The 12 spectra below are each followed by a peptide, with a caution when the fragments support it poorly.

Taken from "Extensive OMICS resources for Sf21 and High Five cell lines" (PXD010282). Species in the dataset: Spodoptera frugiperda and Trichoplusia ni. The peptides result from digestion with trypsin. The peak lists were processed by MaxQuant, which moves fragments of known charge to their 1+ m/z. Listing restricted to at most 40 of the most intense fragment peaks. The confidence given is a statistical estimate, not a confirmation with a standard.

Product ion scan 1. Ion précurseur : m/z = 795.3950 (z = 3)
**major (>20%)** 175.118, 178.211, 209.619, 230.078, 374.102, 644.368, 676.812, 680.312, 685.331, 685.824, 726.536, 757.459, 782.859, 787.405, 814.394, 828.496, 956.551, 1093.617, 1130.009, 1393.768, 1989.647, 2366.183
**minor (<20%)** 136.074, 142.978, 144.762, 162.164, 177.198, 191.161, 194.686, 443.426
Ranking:
#1 QDM(+15.99)AGC(+57.02)LTVAEVHQALGLDALR [0.90]
PTMs: oxidation on M3 and carbamidomethylation on C6 | Mass error: +0.3 ppm | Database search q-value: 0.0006 | Stretches of unproven order: Q1-V12, G17-L21
Labelled peaks:
175.118 → y_1
374.102 → b_3-17
644.368 → y_6
757.459 → y_7
828.496 → y_8
956.551 → y_9
1093.617 → y_10

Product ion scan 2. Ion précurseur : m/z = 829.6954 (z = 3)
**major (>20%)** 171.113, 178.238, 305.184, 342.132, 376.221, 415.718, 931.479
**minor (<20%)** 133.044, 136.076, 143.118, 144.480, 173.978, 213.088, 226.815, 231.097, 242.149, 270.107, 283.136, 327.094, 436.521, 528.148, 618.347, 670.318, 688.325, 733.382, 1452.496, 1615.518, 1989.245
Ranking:
#1 VAASETEYDDC(+57.02)SDLTPDEIASAK [0.90]
PTMs: carbamidomethylation on C11 | Mass error: +0.0 ppm | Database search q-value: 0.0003 | Protein: Membrane-associated progesterone receptor component 1 (LOC113507187, A0A7E5WZI4) | Stretches of unproven order: V1-A2, S4-E7, Y8-L14, E18-I19, S21-K23
Labelled peaks:
133.044 → imm. C(cam)
136.076 → imm. Y
143.118 → a_2
171.113 → b_2
213.088 → PD internal
231.097 → ET internal
242.149 → b_3
305.184 → y_3
342.132 → PDE internal
376.221 → y_4
415.718 → y_8^2
618.347 → y_6
688.325 → b_7
733.382 → y_7
931.479 → y_9

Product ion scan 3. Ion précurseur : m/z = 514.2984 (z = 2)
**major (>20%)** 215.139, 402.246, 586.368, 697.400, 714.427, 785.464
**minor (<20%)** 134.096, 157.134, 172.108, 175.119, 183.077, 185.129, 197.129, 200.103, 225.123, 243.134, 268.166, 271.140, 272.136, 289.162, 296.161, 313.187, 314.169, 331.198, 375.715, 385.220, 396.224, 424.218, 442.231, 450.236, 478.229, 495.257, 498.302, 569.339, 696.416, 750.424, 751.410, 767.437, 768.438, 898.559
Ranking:
#1 ELAQALINR [0.99]
PTMs: none | Mass error: +0.1 ppm | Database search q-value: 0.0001 | Protein: 25S rRNA (Cytosine-C(5))-methyltransferase nop2 (LOC113505801, A0A7E5WUC3) | Stretches of unproven order: E1-L2, A5-L6
Labelled peaks:
157.134 → LA-28 internal
172.108 → AQ-28 internal
175.119 → y_1
185.129 → LA internal
200.103 → AQ internal
215.139 → a_2
225.123 → b_2-18
243.134 → b_2
271.140 → AQA internal
272.136 → y_2-17
289.162 → y_2
296.161 → b_3-18
313.187 → LAQ internal
314.169 → b_3
385.220 → y_3-17
402.246 → y_3
424.218 → b_4-18
442.231 → b_4
495.257 → b_5-18
498.302 → y_4-17
569.339 → y_5-17
586.368 → y_5
697.400 → y_6-17
714.427 → y_6
768.438 → y_7-17
785.464 → y_7

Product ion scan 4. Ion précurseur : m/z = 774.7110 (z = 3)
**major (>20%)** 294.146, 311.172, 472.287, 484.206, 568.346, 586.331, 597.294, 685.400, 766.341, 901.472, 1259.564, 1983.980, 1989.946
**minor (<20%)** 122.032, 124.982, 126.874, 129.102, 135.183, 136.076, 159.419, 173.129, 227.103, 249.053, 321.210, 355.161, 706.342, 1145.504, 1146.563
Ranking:
#1 (-17.03)-QNIPEQEIKNDESEVNPVTR [0.90]
PTMs: cyclisation to pyroglutamate on the N-terminus | Mass error: -1.0 ppm | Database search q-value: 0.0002 | Protein: Protein AATF (LOC113506159, A0A7E5WWA5) | Stretches of unproven order: Q1-I3, P4-E12, S13-E14, P17-R20
Labelled peaks:
227.103 → PE internal
311.172 → a_3
355.161 → PEQ internal
472.287 → y_4
484.206 → PEQE internal
586.331 → y_5
685.400 → y_6
901.472 → y_8
1983.980 → y_17

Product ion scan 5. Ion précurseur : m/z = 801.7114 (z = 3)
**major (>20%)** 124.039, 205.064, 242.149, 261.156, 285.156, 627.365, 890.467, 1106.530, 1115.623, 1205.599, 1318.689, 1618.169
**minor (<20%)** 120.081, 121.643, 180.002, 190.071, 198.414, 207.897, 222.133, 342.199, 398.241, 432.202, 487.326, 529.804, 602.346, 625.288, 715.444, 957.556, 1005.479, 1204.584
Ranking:
#1 GM(+15.99)YQDM(+15.99)FPNTAGTEILDLLNK [0.90]
PTMs: oxidation on M2 and oxidation on M6 | Mass error: -0.4 ppm | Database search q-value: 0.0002 | Protein: Tyrosine--tRNA ligase (LOC113492031, A0A7E5VA03) | Stretches of unproven order: G1-M2, Y3-A11, E14-I15, N20-K21
Labelled peaks:
120.081 → imm. F
205.064 → b_2
261.156 → y_2
342.199 → ILD internal
487.326 → y_4
529.804 → y_9^2
602.346 → y_5
715.444 → y_6
957.556 → y_8
1115.623 → y_10

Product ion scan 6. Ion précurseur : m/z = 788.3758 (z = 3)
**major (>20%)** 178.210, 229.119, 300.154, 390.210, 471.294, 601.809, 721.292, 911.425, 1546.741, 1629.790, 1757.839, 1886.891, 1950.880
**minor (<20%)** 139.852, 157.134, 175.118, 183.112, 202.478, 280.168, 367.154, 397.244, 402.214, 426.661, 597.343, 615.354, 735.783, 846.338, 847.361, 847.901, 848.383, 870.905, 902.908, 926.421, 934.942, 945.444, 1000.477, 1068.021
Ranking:
#1 LDALEQM(+15.99)TQDLDRELADSQR [0.90]
PTMs: oxidation on M7 | Mass error: -0.6 ppm | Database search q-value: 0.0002 | Protein: Uncharacterized protein LOC113493673 (LOC113493673, A0A7E5VGX5) | Stretches of unproven order: L1-D2, Q6-M7, T8-D10, L11-D17, S18-Q19
Labelled peaks:
175.118 → y_1
229.119 → b_2
300.154 → b_3
390.210 → y_3
601.809 → y_10^2
902.908 → y_15-17^2
911.425 → y_15^2
1068.021 → y_18^2
1546.741 → y_13
1629.790 → y_14-64
1757.839 → y_15-64
1886.891 → y_16-64
1950.880 → y_16

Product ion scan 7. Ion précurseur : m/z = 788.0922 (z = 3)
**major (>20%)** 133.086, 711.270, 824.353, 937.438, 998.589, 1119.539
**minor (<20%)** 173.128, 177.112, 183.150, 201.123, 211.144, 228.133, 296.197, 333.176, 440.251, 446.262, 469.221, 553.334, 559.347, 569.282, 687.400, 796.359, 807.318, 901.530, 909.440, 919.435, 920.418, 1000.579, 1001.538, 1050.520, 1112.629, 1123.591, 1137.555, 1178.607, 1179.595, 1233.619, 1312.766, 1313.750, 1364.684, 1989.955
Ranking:
#1 HEESGNGLIISLNPITGALIGEK [0.99]
PTMs: none | Mass error: +0.3 ppm | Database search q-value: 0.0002 | Protein: ER membrane protein complex subunit 1 (LOC113496338, A0A7E5VSR4) | Stretches of unproven order: H1-G7, I15-T16, G17-A18, G21-K23
Labelled peaks:
173.128 → IS-28 internal
183.150 → PI-28 internal
201.123 → IS internal
211.144 → PI internal
228.133 → LN internal
333.176 → y_3
440.251 → PITGA internal
446.262 → y_4
469.221 → b_9^2
553.334 → PITGAL internal
559.347 → y_5
569.282 → b_11^2
687.400 → y_7
711.270 → b_7
796.359 → a_8
807.318 → b_8-17
824.353 → b_8
901.530 → y_9
909.440 → a_9
919.435 → b_9-18
920.418 → b_9-17
937.438 → b_9
998.589 → y_10
1050.520 → b_10
1112.629 → y_11
1119.539 → b_11-18
1137.555 → b_11
1233.619 → b_12-17
1364.684 → b_13

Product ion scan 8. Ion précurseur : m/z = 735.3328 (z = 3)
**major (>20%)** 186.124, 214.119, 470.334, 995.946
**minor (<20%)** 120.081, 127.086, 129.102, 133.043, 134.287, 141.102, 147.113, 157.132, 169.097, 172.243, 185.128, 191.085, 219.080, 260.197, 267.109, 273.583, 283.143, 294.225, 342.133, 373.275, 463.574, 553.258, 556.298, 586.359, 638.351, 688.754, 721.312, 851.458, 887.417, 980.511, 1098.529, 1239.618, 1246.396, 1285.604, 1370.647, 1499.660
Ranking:
#1 NVSMLC(+57.02)EMMQEHDEPILK [0.99]
PTMs: carbamidomethylation on C6 | Mass error: -0.7 ppm | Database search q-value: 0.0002 | Stretches of unproven order: N1-V2, S3-C6, M9-Q10, H12-E14
Labelled peaks:
129.102 → y_1-18
133.043 → imm. C(cam)
147.113 → y_1
186.124 → a_2
191.085 → SM-28 internal
214.119 → b_2
219.080 → SM internal
260.197 → y_2
267.109 → EH internal
283.143 → b_3-18
373.275 → y_3
470.334 → y_4
851.458 → y_7
980.511 → y_8
995.946 → y_16^2
1239.618 → y_10
1370.647 → y_11
1499.660 → y_12

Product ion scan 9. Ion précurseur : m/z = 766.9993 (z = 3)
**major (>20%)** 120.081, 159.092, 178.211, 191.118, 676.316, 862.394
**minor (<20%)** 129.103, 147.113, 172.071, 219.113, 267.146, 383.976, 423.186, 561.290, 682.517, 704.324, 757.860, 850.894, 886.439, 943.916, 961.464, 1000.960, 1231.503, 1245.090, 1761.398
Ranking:
#1 AFFM(+15.99)MHDVDGNGVWDADEVK [0.45]
#2 AFFMM(+15.99)HDVDGNGVWDADEVK [0.40]
Labelled peaks, taking the likeliest candidate:
120.081 → imm. F
129.103 → y_1-18
147.113 → y_1
159.092 → imm. W
172.071 → GN internal
191.118 → a_2
219.113 → b_2
423.186 → y_7-17^2
561.290 → y_5
676.316 → y_6
862.394 → y_7
961.464 → y_8

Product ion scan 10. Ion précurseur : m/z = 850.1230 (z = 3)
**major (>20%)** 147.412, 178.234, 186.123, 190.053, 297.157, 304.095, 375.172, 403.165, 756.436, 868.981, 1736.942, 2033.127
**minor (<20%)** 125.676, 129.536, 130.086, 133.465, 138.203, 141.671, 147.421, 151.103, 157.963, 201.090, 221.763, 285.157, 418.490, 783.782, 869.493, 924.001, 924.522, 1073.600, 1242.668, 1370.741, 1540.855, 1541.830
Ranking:
#1 (+42.01)-M(+15.99)NVLPAQPVGIQSTAGAVPIRNEK [0.90]
PTMs: acetylation on the N-terminus and oxidation on M1 | Mass error: -0.3 ppm | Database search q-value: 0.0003 | Protein: Microfibrillar-associated protein 1 (LOC113503395, A0A7E5WK96) | Stretches of unproven order: P5-Q7, P8-V9, G10-I11, S13-V18, P19-K24
Labelled peaks:
130.086 → y_1-17
190.053 → b_1
297.157 → PAQ internal
304.095 → b_2
375.172 → a_3
403.165 → b_3
756.436 → y_6
868.981 → y_17^2
924.001 → y_18-18^2
1073.600 → y_21^2
1242.668 → y_12
1370.741 → y_13
1540.855 → y_15
1736.942 → y_17
2033.127 → y_20

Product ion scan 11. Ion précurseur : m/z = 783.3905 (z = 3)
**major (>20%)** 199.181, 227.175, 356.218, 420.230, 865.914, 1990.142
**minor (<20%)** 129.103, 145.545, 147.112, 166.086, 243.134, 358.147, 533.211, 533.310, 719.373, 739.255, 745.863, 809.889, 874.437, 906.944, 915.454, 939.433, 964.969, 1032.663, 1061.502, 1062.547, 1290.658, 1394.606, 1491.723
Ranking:
#1 ILEVM(+15.99)QQEANNTNKGEIC(+57.02)LK [0.99]
PTMs: oxidation on M5 and carbamidomethylation on C18 | Mass error: -0.6 ppm | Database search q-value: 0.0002 | Protein: Insulin-like growth factor 2 mRNA-binding protein 1 isoform X1 (LOC113494044, A0A7E5VI30) | Stretches of unproven order: V4-Q6, E8-A9, T12-K14, G15-E16, C18-L19
Labelled peaks:
129.103 → y_1-18
147.112 → y_1
199.181 → a_2
227.175 → b_2
243.134 → LE internal
356.218 → b_3
420.230 → y_3
533.310 → y_4
719.373 → y_6
745.863 → y_13^2
809.889 → y_14^2
964.969 → b_17^2
1061.502 → y_18^2
1062.547 → y_9
1290.658 → y_11

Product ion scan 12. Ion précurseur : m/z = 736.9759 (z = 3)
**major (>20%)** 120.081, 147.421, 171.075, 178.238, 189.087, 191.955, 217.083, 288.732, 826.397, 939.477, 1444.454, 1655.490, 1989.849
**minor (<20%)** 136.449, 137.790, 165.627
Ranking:
#1 SEFDSGMNNC(+57.02)QINQSHANR [0.60]
Labelled peaks:
120.081 → imm. F
189.087 → a_2
217.083 → b_2
826.397 → y_7
939.477 → y_8